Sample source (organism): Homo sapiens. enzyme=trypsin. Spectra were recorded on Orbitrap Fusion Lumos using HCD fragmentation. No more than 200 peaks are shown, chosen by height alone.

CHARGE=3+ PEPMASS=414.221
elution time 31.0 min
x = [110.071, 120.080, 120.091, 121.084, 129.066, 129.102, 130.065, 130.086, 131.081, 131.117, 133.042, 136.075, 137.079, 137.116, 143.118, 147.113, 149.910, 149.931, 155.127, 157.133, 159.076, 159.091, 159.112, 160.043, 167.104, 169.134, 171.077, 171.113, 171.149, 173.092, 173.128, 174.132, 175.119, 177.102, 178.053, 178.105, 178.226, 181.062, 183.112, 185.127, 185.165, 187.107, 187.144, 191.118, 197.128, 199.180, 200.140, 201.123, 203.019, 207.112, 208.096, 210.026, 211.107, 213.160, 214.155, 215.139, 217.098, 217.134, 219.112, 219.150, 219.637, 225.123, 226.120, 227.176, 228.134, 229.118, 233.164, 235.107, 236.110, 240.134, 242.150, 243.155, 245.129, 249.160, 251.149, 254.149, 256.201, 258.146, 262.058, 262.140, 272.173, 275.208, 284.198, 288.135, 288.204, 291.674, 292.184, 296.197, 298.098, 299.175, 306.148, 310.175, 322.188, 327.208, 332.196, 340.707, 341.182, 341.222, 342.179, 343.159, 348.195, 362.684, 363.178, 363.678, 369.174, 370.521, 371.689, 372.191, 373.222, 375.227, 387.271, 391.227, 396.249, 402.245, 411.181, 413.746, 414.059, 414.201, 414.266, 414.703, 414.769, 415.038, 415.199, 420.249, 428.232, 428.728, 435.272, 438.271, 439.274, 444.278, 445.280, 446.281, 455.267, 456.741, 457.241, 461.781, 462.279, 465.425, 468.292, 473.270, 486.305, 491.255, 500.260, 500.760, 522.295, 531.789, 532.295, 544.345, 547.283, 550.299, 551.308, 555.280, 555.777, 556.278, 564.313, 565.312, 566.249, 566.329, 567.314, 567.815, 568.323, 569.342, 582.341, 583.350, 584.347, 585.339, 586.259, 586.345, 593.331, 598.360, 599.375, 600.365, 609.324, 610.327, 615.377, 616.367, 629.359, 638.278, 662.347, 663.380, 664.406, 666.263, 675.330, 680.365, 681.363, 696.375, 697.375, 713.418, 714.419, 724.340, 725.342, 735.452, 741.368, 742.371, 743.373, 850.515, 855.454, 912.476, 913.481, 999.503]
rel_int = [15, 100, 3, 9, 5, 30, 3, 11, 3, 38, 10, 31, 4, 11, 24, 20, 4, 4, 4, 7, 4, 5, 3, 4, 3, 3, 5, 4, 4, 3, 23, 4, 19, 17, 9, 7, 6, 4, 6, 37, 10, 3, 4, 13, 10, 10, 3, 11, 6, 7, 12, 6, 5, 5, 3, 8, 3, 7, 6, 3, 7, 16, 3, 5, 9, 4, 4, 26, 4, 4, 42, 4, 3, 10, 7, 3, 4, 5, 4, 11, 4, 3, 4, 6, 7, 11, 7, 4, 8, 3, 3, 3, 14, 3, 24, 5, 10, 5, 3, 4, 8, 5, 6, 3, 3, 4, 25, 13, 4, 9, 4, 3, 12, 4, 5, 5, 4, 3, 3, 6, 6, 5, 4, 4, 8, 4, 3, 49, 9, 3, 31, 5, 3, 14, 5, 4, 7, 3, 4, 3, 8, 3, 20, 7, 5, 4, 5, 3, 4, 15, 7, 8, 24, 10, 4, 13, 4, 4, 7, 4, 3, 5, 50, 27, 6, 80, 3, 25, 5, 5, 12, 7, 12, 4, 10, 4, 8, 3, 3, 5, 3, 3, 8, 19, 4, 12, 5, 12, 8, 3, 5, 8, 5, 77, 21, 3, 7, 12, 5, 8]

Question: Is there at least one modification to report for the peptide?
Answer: Yes. Modification entry: carbamidomethylation on C6 and a heavy SILAC label on R10.

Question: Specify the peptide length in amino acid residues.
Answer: The peptide has 10 residues.

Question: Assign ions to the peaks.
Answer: immonium H 110.071, immonium F 120.080, immonium F M+1 121.084, immonium C(cam) 133.042, y1 185.127, a2 214.155, b2-NH3 225.123, int(SGI-H2O) 240.134, b2 242.150, b2 M+1 243.155, int(SGI) 258.146, y4^2 291.674, y2 332.196, y5-NH3^2 363.178, y5-NH3^2 M+1 363.678, b4-NH3 369.174, y5^2 371.689, y5^2 M+1 372.191, int(IC[+57.0215]H) 411.181, y6^2 428.232, y3 445.280, y3 M+1 446.281, y7^2 456.741, y7^2 M+1 457.241, y8-H2O^2 491.255, y8^2 500.260, y8^2 M+1 500.760, y9-H2O^2 555.280, y9-NH3^2 555.777, y9-NH3^2 M+1 556.278, y4-NH3 565.312, y4 582.341, y5-NH3 725.342, y5 742.371, y5 M+1 743.373, y6 855.454, y7 912.476, y7 M+1 913.481, y8 999.503

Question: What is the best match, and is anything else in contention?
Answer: LQSGIC[+57.0215]HLFR[+10.0083]
Assignment confidence: secure
Alternatives: none close

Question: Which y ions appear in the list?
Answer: y1, y2, y3, y4, y5, y6, y7 and y8.

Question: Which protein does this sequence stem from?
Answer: Aspartate--tRNA ligase, cytoplasmic (DARS1, P14868), residues 198 to 207.

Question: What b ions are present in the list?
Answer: b2.